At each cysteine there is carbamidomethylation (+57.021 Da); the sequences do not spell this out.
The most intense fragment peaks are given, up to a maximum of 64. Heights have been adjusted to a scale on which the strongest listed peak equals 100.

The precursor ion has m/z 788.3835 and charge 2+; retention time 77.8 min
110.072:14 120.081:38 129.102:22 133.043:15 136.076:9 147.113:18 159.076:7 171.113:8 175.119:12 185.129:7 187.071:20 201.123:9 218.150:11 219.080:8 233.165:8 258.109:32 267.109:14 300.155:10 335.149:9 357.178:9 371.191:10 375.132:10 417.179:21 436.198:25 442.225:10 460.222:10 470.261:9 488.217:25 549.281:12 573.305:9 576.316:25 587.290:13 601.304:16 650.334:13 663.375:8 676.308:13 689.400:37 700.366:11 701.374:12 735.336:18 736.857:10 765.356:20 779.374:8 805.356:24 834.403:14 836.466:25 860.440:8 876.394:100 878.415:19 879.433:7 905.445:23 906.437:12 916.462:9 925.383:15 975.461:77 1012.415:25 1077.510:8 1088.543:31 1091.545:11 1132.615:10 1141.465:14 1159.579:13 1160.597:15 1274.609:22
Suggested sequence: LGMDALVAEEEAEAK (prob. 99%)
Modified residues: none | Elemental formula: C66H110N16O26S | Calculated mass: 1574.7498 Da | Precursor error: +1.7 ppm | Backbone bonds with an ion: 10 of 14 | Organism: Homo sapiens | Observed mass: 1574.752 Da
Marked peaks: {"y1-H2O": 129.102, "y1": 147.113, "b2": 171.113, "y2-NH3": 201.123, "y2": 218.150, "int(DAL)": 300.155, "int(GMDA)": 375.132, "b4": 417.179, "a5": 460.222, "b5": 488.217, "a6": 573.305, "b6": 601.304, "y6": 676.308, "b7": 700.366, "p-H2O 2+": 779.374, "y7": 805.356, "y8": 876.394, "y9": 975.461, "y10": 1088.543, "y11": 1159.579, "y12": 1274.609}

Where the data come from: Species: Homo sapiens. Sample conditions: strain: U2OS; treatment: hydroxyurea; time: 24 h; extract: His10-SUMO-2 conjugate purification (denaturing). Proteins were digested with trypsin. The fragmentation method was HCD.